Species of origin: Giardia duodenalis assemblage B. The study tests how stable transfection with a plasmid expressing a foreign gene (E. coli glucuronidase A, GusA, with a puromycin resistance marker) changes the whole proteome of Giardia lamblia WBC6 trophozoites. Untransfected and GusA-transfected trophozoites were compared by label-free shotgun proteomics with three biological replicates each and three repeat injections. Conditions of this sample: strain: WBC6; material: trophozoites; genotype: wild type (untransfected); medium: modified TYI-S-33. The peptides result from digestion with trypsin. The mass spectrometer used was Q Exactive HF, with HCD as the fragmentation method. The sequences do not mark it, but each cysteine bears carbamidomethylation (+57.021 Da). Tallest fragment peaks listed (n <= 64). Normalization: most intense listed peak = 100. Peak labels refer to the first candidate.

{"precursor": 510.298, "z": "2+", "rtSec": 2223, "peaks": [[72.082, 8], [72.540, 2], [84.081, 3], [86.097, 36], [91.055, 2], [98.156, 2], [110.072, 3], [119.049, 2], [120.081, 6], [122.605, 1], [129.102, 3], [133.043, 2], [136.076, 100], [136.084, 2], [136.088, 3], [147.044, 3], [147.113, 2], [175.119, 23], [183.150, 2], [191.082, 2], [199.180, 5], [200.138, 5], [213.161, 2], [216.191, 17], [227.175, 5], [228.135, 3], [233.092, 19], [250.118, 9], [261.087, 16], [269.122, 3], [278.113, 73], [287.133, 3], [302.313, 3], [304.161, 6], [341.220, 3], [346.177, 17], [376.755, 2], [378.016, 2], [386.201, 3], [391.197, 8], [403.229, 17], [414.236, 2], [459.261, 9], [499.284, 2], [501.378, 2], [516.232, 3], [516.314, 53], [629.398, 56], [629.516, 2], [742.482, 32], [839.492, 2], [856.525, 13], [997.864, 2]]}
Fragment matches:
175.119	y1
304.161	y2
403.229	y3
516.314	y4
629.398	y5
742.482	y6
856.525	y7
278.113	b2
391.197	b3
287.133	y2-17
386.201	y3-17
499.284	y4-17
839.492	y7-17
261.087	b2-17
250.118	a2
199.180	IL-28 internal
200.138	NI-28 internal
213.161	LV internal
227.175	IL internal
228.135	NI internal
341.220	NIL internal
72.082	immonium V
86.097	immonium L/I
136.076	immonium Y
Hits:
  YNILLVER - 0.99
Chemical formula: C47H78N12O13; Calculated monoisotopic mass: 1018.5811 Da; Bond coverage: 7 of 7; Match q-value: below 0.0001; From protein: Pyruvate dehydrogenase (Ferredoxin/flavodoxin-dependent) (QR46_1014, A0A132NY12); Location: 501-508; Taxon: Giardia duodenalis; Order taken from the database: none